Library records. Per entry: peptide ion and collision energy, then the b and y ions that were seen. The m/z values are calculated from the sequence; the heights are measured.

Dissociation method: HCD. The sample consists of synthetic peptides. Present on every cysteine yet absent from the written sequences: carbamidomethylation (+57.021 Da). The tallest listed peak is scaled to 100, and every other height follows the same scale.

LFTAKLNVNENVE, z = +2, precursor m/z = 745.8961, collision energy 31
```text
148.060|58 y1
247.129|63 y2
261.160|100 b2
361.172|16 y3
362.207|37 b3
433.245|11 b4
561.340|16 b5
565.814|42 b10++
622.835|16 b11++
672.370|42 b12++
674.424|26 b6
788.466|26 b7
887.535|53 b8
1001.578|26 b9
1058.548|11 y9
1129.585|11 y10
1130.620|42 b10
1230.632|37 y11
1244.663|53 b11
```

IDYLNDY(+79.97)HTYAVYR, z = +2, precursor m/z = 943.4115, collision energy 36
```text
175.119|58 y1
229.118|70 b2
338.182|56 y2
392.182|61 b3
437.251|31 y3
455.233|11 y7++
505.266|2 b4
508.288|56 y4
576.747|23 y8++
634.261|15 y9++
671.351|71 y5
691.282|30 y10++
747.824|17 y11++
772.399|100 y6
829.356|10 y12++
886.869|3 y13++
909.458|81 y7
1114.424|3 b8
1152.487|49 y8
1267.514|37 y9
1381.557|50 y10
1494.641|11 y11
```

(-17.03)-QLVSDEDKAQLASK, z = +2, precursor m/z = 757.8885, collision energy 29
```text
147.113|29 y1
225.123|4 b2
234.145|90 y2
305.182|58 y3
324.192|46 b3
411.224|12 b4
418.266|33 y4
430.745|3 y8++
485.230|3 b9++
495.267|16 y9++
526.251|10 b5
546.325|17 y5
549.259|7 b10++
552.780|20 y10++
596.296|100 y11++
605.801|6 b11++
617.362|39 y6
645.830|38 y12++
655.293|4 b6
702.372|3 y13++
745.457|27 y7
770.320|5 b7
860.484|33 y8
898.415|4 b8
969.452|18 b9
989.526|26 y9
1097.511|36 b10
1104.553|28 y10
1191.585|50 y11
1210.595|12 b11
1281.632|12 b12
1368.664|5 b13
```

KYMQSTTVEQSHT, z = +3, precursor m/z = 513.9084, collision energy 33
```text
120.066|15 y1
129.066|5 y2++
257.124|44 y2
276.136|4 b4++
292.166|4 b2
319.652|2 b5++
344.156|44 y3
350.667|9 y6++
423.206|15 b3
472.215|29 y4
551.265|15 b4
601.258|100 y5
638.297|14 b5
700.326|49 y6
739.344|12 b6
801.374|30 y7
840.392|26 b7
902.421|3 y8
939.460|5 b8
```

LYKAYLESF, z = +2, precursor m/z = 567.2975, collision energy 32
```text
166.086|100 y1
253.118|89 y2
277.155|11 b2
382.161|3 y3
405.250|4 b3
441.242|2 b7++
476.287|26 b4
495.245|1 y4
639.350|21 b5
658.308|1 y5
752.434|16 b6
857.440|24 y7
881.477|18 b7
968.509|7 b8
1020.504|10 y8
```

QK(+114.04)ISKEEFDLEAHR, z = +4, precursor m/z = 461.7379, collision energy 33
```text
156.593|12 y2++
175.119|32 y1
192.111|18 y3++
256.632|4 y4++
296.484|1 y7+++
312.178|36 y2
313.174|15 y5++
370.688|6 y6++
371.204|4 b2
383.215|100 y3
425.211|2 y10+++
444.222|10 y7++
454.221|3 y11+++
479.254|3 b7++
484.288|2 b3
491.916|3 y12+++
508.743|5 y8++
512.258|77 y4
552.788|1 b8++
572.629|1 y13+++
610.301|2 b9++
625.342|27 y5
637.312|5 y10++
680.828|8 y11++
740.369|20 y6
887.437|10 y7
1016.480|3 y8
1145.522|7 y9
```

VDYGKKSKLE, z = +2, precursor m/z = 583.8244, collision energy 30
```text
148.060|8 y1
215.103|21 b2
261.145|16 y2
378.166|7 b3
453.756|8 b8++
476.777|100 y8++
510.298|28 b9++
534.290|29 y9++
604.366|9 y5
789.483|17 y7
906.504|7 b8
```

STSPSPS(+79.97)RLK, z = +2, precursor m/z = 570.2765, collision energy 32
```text
147.113|74 y1
189.087|100 b2
276.119|20 b3
432.721|92 y7++
460.204|20 b5
476.237|70 y8++
680.349|31 y5
864.434|93 y7
951.466|48 y8
```

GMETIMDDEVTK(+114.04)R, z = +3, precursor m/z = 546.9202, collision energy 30
```text
175.119|17 y1
189.069|40 b2
259.656|3 y3++
309.190|5 y4++
318.112|10 b3
373.711|1 y5++
417.257|20 y2
419.159|7 b4
431.225|3 y6++
488.738|9 y7++
518.305|100 y3
532.244|2 b5
554.259|41 y8++
610.801|18 y9++
617.373|52 y4
661.324|12 y10++
725.846|12 y11++
746.416|26 y5
861.442|34 y6
976.469|72 y7
1107.510|58 y8
1220.594|5 y9
```

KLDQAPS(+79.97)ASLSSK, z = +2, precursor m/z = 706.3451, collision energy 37
```text
147.113|100 y1
234.145|70 y2
242.186|19 b2
321.177|86 y3
357.213|44 b3
434.261|26 y4
521.293|44 y5
556.309|37 b5
592.330|23 y6
```

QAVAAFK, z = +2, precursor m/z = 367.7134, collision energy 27
```text
147.113|50 y1
200.103|9 b2
268.166|12 y5++
294.181|65 y2
299.171|4 b3
365.218|55 y3
436.255|100 y4
535.324|43 y5
588.314|5 b6
606.361|12 y6
```

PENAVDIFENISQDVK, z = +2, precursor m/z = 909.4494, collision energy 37
```text
147.113|15 y1
227.103|71 b2
246.181|31 y2
341.146|100 b3
361.208|16 y3
412.183|83 b4
489.267|15 y4
511.251|15 b5
576.299|66 y5
626.278|37 b6
689.383|15 y6
739.362|5 b7
803.426|25 y7
886.430|3 b8
932.468|18 y8
1079.537|34 y9
1129.516|3 b10
1192.621|17 y10
1307.648|26 y11
1406.716|11 y12
1477.753|2 y13
1591.796|3 y14
```